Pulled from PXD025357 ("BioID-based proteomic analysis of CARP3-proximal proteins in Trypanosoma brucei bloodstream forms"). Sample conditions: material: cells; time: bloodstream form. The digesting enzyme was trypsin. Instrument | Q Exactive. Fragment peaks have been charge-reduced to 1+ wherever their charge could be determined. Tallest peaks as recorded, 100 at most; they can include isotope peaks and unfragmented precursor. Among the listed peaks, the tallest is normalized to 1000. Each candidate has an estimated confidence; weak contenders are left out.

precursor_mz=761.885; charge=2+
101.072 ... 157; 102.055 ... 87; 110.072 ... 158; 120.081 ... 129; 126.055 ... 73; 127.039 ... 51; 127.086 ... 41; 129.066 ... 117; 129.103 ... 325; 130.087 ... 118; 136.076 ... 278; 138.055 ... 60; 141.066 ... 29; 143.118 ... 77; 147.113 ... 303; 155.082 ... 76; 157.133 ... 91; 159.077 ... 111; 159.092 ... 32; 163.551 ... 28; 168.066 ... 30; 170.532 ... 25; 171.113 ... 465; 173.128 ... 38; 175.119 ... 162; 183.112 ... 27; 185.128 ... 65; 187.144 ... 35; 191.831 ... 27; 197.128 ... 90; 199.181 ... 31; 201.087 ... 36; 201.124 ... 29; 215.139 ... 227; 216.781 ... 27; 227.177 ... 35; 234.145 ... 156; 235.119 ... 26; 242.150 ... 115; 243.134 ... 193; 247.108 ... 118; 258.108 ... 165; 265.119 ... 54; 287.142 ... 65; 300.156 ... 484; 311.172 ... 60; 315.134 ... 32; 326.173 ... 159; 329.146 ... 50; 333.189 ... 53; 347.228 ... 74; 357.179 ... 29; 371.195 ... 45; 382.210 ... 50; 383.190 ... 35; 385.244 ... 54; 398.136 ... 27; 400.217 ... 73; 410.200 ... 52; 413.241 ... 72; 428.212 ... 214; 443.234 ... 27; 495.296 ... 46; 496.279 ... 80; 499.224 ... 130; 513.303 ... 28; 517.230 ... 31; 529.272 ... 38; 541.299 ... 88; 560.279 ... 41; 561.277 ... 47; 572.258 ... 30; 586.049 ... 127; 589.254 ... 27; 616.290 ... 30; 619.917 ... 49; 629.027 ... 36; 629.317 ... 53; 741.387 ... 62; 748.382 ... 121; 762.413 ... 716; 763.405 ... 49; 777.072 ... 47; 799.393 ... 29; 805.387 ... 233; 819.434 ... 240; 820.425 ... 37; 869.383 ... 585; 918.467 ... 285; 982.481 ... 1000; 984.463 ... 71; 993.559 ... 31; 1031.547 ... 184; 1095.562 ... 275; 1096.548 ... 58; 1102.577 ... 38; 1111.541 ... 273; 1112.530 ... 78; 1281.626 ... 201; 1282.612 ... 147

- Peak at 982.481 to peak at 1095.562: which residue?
  Delta = 113.081; match: leucine or isoleucine (L/I) (residue mass 113.084).

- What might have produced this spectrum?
  LGAN(deam)AILGC(cam)SM(ox)AISK (near certain)

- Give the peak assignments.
  147.113: y1+, 234.145: y2+, 347.228: y3+, 869.383: y8+, 982.481: y9+, 1095.562: y10+, 1281.626: y12+, 171.113: b2+, 242.150: b3+, 357.179: b4+, 428.212: b5+, 541.299: b6+, 129.103: y1-H2O+, 130.087: y1-NH3+, 805.387: y8-CH4SO+, 918.467: y9-CH4SO+, 410.200: b5-H2O+, 143.118: a2+, 400.217: a5+, 513.303: a6+, 258.108: int AN(deam)A, 300.156: int N(deam)AI, 371.195: int AN(deam)AI, 413.241: int N(deam)AIL

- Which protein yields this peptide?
  phosphopyruvate hydratase (Tb10.70.4740, Q38BV6), residues 104 to 118.

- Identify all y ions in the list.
  y1, y2, y3, y8, y9, y10 and y12.